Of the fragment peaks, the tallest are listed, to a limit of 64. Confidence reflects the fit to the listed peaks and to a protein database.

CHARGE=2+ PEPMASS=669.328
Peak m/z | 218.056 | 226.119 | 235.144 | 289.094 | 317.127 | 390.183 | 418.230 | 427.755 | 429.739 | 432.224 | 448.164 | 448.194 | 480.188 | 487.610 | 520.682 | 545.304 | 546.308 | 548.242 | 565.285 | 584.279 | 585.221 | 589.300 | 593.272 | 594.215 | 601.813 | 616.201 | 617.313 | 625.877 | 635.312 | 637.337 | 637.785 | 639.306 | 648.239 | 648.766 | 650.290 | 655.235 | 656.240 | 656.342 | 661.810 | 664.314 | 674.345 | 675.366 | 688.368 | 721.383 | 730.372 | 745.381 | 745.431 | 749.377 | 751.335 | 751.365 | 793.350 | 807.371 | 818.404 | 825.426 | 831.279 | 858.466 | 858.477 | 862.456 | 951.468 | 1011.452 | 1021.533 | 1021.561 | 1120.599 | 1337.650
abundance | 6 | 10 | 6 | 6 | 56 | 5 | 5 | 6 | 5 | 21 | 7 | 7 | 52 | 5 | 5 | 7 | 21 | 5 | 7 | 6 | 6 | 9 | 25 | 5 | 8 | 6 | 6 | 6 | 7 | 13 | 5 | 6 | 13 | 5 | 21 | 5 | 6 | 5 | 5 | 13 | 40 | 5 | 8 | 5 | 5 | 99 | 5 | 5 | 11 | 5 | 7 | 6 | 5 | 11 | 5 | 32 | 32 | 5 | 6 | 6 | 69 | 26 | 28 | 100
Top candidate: GC[Carbamidomethyl]VYIAEIQER
Match confidence: 0.99
Modified residues: carbamidomethylation on C2; Chemical formula: C57H92N16O19S; Calculated mass: 1336.6445 Da; Share of listed intensity explained: 60%; Bonds covered: 7 of 10; Neutral mass: 1336.641 Da
Ion assignments:
218.06: b2
317.13: b3
429.74: y7^2
432.22: y3
480.19: b4
545.30: y4
593.27: b5
656.34: y5-H2O
664.31: b6
674.35: y5
745.38: y6
793.35: b7
858.47: y7
1021.53: y8
1120.60: y9
1337.65: parent

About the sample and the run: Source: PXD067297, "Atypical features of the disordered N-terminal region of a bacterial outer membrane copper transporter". The biological material was derived from Caulobacter vibrioides NA1000. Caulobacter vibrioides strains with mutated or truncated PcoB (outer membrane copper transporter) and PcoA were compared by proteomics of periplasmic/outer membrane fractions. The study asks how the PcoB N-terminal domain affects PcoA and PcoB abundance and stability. Experimental condition: strain: NA1000; medium: PYE. Enzyme: trypsin. The experiment used timsTOF Pro as its mass spectrometer.